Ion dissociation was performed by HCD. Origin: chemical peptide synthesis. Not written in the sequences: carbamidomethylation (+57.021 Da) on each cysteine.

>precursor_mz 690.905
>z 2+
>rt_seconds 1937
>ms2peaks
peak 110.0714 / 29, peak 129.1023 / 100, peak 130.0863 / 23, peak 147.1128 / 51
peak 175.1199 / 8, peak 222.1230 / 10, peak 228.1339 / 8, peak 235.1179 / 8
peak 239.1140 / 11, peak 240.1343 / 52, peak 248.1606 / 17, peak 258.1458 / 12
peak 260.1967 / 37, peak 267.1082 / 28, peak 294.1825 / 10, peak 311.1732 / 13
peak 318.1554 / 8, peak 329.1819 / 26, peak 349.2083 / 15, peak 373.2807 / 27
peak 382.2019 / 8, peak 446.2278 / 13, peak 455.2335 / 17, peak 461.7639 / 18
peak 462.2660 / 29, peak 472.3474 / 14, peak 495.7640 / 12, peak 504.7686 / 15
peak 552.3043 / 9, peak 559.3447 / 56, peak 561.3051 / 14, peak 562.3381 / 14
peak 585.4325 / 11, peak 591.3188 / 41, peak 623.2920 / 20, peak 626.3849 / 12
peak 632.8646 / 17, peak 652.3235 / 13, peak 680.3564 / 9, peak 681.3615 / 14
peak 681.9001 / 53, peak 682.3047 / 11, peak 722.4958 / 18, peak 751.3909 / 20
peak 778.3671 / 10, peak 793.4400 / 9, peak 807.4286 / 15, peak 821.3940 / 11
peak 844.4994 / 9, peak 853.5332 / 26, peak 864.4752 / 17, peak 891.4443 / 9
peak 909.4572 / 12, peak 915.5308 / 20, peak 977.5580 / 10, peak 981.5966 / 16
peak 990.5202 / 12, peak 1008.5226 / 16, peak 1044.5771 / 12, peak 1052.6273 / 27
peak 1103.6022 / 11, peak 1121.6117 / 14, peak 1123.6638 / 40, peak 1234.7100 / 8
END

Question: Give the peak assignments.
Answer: 110.0714 (H immonium), 129.1023 (y1-H2O), 130.0863 (y1-NH3), 147.1128 (y1), 240.1343 (b2-H2O), 258.1458 (b2), 260.1967 (y2), 311.1732 (b3-H2O), 329.1819 (b3), 373.2807 (y3), 446.2278 (b8-H2O++), 455.2335 (b8++), 472.3474 (y4), 495.7640 (b9-H2O++), 504.7686 (b9++), 552.3043 (b10-H2O++), 561.3051 (b10++), 562.3381 (y10++), 585.4325 (y5), 626.3849 (y11++), 681.9001 (parent-H2O++), 722.4958 (y6), 778.3671 (b7-H2O), 853.5332 (y7), 891.4443 (b8-H2O), 909.4572 (b8), 981.5966 (y8), 990.5202 (b9-H2O), 1008.5226 (b9), 1052.6273 (y9), 1103.6022 (b10-H2O), 1121.6117 (b10), 1123.6638 (y10)

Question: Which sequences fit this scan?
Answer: EKAAQMHLVLLK 99%

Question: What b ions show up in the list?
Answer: b2, b3, b8, b9 and b10.